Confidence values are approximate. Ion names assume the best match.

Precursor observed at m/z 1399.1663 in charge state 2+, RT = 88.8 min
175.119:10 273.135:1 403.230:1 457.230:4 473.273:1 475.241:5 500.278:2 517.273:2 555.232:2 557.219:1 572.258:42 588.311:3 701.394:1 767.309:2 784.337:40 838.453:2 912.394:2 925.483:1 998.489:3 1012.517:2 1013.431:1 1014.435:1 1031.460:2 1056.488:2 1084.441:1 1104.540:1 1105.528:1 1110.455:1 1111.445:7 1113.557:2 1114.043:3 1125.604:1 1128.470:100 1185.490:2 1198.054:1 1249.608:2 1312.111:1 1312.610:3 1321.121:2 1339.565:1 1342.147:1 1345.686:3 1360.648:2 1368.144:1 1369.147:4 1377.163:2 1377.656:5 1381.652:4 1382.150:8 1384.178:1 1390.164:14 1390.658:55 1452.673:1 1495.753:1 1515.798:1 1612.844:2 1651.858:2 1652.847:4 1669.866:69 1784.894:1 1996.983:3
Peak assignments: y1 +R = 175.119 | y3 +VE = 403.230 | y4 +N = 517.273 | y5 +A = 588.311 | y6 +I = 701.394 | y7 +H = 838.453 | y8 +S = 925.483 | y9 +S = 1012.517 | y10 +L = 1125.604 | y12 +GY = 1345.686 | y14 +GL = 1515.798 | y15 +P = 1612.844 | y16 +G = 1669.866 | y17 +D = 1784.894 | y24++ = 1342.147 | b3 +NWR = 457.230 | b4 +D = 572.258 | b6 +PD = 784.337 | b7 +Q = 912.394 | b9 +TD = 1128.470 | b10 +G = 1185.490 | b12 +PG = 1339.565 | b22++ = 1198.054 | b24++ +VE = 1312.111 | y16-H2O = 1651.858 | y16-NH3 = 1652.847 | y19-NH3 = 1996.983 | y19-H2O++ = 998.489 | y21-H2O++ = 1104.540 | b4-NH3 = 555.232 | b6-NH3 = 767.309 | b9-H2O = 1110.455 | b9-NH3 = 1111.445 | a2 = 273.135 | parent-H2O++ = 1390.164 | parent-NH3++ = 1390.658 | int PDQTD = 557.219 | b24++ iso1 = 1312.610
Best match: NWRDPDQTDGPGLGYLSSHIANVER
Est. probability: 0.99
Modified residues: none; Theoretical neutral mass: 2796.3216 Da; Precursor mass error: -1.3 ppm; Backbone bonds with an ion: 20 of 24; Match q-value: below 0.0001; Protein's organism: Mus musculus; Observed mass: 2796.318 Da

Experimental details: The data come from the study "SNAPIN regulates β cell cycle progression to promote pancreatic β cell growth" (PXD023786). Source organism: Mus musculus. The sample: strain: Min6; material: pancreatic beta cell line cells; treatment: anti-Flag pull-down; extract: Flag immunoprecipitation eluate. Proteolysis: trypsin. Fragmentation: HCD; instrument: Orbitrap Fusion Lumos.